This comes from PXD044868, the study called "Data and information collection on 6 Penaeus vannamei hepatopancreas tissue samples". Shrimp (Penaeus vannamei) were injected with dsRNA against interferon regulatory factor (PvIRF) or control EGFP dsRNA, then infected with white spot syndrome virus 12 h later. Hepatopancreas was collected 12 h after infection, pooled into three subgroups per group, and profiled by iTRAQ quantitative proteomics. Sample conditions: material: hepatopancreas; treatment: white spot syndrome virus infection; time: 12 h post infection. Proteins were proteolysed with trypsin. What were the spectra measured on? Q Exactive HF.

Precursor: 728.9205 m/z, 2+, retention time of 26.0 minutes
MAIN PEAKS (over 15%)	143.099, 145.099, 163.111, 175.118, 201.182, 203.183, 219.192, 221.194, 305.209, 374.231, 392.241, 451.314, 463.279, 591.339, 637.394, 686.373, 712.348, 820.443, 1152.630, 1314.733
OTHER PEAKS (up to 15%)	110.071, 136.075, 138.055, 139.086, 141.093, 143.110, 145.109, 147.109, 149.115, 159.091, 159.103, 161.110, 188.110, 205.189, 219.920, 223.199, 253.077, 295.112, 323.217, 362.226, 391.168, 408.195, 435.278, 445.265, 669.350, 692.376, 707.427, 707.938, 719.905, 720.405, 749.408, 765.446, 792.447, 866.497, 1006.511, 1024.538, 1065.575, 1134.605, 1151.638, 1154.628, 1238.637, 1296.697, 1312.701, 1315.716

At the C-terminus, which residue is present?
That is lysine (K).

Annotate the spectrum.
- 451.314: y_1
- 637.394: y_2
- 765.446: y_4
- 866.497: y_5
- 1065.575: y_7
- 392.241: b_1
- 463.279: b_2
- 591.339: b_3
- 692.376: b_4
- 749.408: b_5
- 820.443: b_6
- 1006.511: b_7
- 445.265: b_2-H2O
- 435.278: a_2
- 792.447: a_6
- 719.905: parent-H2O^2
- 720.405: parent-NH3^2
- 159.091: imm W
- 305.209: cleaved tag

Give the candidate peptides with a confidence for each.
(itraq8)-SAQTGAWK(itraq8)
How sure: very high, 99%

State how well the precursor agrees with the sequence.
Error -2.1 ppm vs. calculated m/z 728.9220.

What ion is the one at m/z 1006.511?
Ion b_7 is the peak at m/z 1006.511: the first 7 residues (SAQTGAW), charge 1+.